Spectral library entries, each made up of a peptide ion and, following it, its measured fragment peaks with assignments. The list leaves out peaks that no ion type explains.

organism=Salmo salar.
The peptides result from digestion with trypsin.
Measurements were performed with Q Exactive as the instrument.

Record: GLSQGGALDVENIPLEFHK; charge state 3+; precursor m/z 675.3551
171.113 17 b2
266.162 8 y2-18
284.172 14 y2
340.187 7 internal PLE
343.162 4 internal VEN
368.192 5 b4-18
385.713 10 y6^2
431.240 14 y3
458.186 2 internal DVEN
487.255 7 internal PLEF
542.267 4 y4-18
560.283 9 y4
571.282 4 b7
624.313 19 internal PLEFH
667.349 2 b8-17
673.370 6 y5
752.415 10 y6-18
770.420 100 y6
781.384 2 b9-18
880.459 3 b10-18
883.504 7 y7
997.544 12 y8
1109.574 1 y9-17
1110.570 2 y9-17 isotope
1126.592 12 y9
1225.665 4 y10
1340.682 6 y11
Match confidence: 0.99

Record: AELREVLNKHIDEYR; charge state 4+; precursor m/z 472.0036
173.092 40 a2
175.119 45 y1
321.156 8 y2-17
338.181 65 y2
399.238 13 internal ELR
416.700 62 y6^2
467.224 44 y3
562.309 31 y13^3
582.251 73 y4
599.318 19 b5
695.334 100 y5
832.395 53 y6
Match confidence: 0.99

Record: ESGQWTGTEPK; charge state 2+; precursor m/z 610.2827
186.087 29 internal GQ
199.071 27 b2-18
244.165 100 y2
273.118 41 internal SGQ
384.151 18 b4-18
531.277 57 y5
570.227 8 b5-18
614.310 16 y6-18
632.322 69 y6
800.389 5 y7-18
818.403 61 y7
1003.482 13 y9
Match confidence: 0.99

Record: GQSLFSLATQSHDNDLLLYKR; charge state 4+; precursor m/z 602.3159
169.061 49 b2-17
173.128 100 internal SL-28
186.087 54 b2
201.123 49 internal SL
207.113 17 internal FS-28
225.098 10 internal SH
235.107 15 internal FS
255.109 32 b3-18
272.161 8 internal SLA
273.118 17 b3
290.185 7 y4^2
303.213 13 y2
330.181 23 internal SLF-18
346.725 5 y5^2
348.191 17 internal SLF
368.192 9 b4-18
403.269 3 y6^2
449.250 3 y3-17
461.272 6 internal LFSL
466.278 45 y3
579.360 63 y4
643.847 32 y10^2
687.362 38 y11^2
692.444 37 y5
742.881 28 y12-17^2
751.390 9 y12^2
801.914 56 y13^2
805.528 35 y6
828.423 17 y14-18^2
828.925 22 y14-17^2
837.433 74 y14^2
893.974 29 y15^2
920.548 8 y7
928.487 10 y16-18^2
937.493 40 y16^2
1002.026 6 y17-18^2
1011.026 22 y17^2
1034.600 30 y8
1149.629 37 y9
1286.677 22 y10
1373.715 25 y11
Match confidence: 0.99